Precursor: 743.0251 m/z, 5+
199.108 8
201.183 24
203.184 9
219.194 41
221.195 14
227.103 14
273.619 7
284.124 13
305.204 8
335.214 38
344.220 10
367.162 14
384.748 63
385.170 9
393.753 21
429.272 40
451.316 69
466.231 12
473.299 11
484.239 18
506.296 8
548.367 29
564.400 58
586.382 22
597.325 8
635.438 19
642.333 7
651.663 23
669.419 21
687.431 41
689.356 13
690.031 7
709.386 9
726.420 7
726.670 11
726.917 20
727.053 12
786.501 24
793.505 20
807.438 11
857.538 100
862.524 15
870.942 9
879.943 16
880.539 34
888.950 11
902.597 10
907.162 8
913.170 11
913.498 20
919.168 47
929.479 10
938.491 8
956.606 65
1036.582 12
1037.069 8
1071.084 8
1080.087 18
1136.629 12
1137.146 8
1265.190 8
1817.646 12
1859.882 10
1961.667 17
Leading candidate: (+304.21)-PALTVAVPEGTVISGK(+304.21)NEDGSTVSGTALK(+304.21)
Estimated confidence: secure, 99%
Other possibilities: n/a
PTMs: an iTRAQ 8-plex tag on the N-terminus, an iTRAQ 8-plex tag on K16 and an iTRAQ 8-plex tag on K29 | Calculated mass: 3710.0870 Da | Precursor error: +0.6 ppm | Backbone bonds with an ion: 15 of 28 | Stretches of unproven order: P1-A2, P8-E9, G10-V12, G15-V23, G25-T26
Peak annotations:
199.108 8 int(PE-CO)
201.183 24 n/a
203.184 9 n/a
219.194 41 n/a
221.195 14 n/a
227.103 14 int(PE)
273.619 7 n/a
284.124 13 int(PEG)
305.204 8 n/a
335.214 38 n/a
344.220 10 n/a
367.162 14 n/a
384.748 63 n/a
385.170 9 int(PEGT)
393.753 21 n/a
429.272 40 n/a
451.316 69 y1
466.231 12 n/a
473.299 11 b2
484.239 18 int(PEGTV)
506.296 8 n/a
548.367 29 n/a
564.400 58 y2
586.382 22 b3
597.325 8 int(PEGTVI)
635.438 19 y3
642.333 7 n/a
651.663 23 n/a
669.419 21 b4-H2O
687.431 41 b4
689.356 13 n/a
690.031 7 n/a
709.386 9 n/a
726.420 7 n/a
726.670 11 n/a
726.917 20 n/a
727.053 12 n/a
786.501 24 b5
793.505 20 y5
807.438 11 n/a
857.538 100 b6
862.524 15 y6-H2O
870.942 9 n/a
879.943 16 n/a
880.539 34 y6
888.950 11 n/a
902.597 10 n/a
907.162 8 n/a
913.170 11 n/a
913.498 20 n/a
919.168 47 y22³⁺
929.479 10 n/a
938.491 8 n/a
956.606 65 b7
1036.582 12 y15²⁺
1037.069 8 y15²⁺ isotope
1071.084 8 y16-H2O²⁺
1080.087 18 y16²⁺
1136.629 12 y17²⁺
1137.146 8 y17²⁺ isotope
1265.190 8 y20²⁺
1817.646 12 n/a
1859.882 10 n/a
1961.667 17 n/a

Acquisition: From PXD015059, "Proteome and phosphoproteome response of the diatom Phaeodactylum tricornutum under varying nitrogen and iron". Species sampled: Phaeodactylum tricornutum. Conditions of this sample: material: cells; fraction: fraction 3. The instrument in this experiment was LTQ Orbitrap Velos.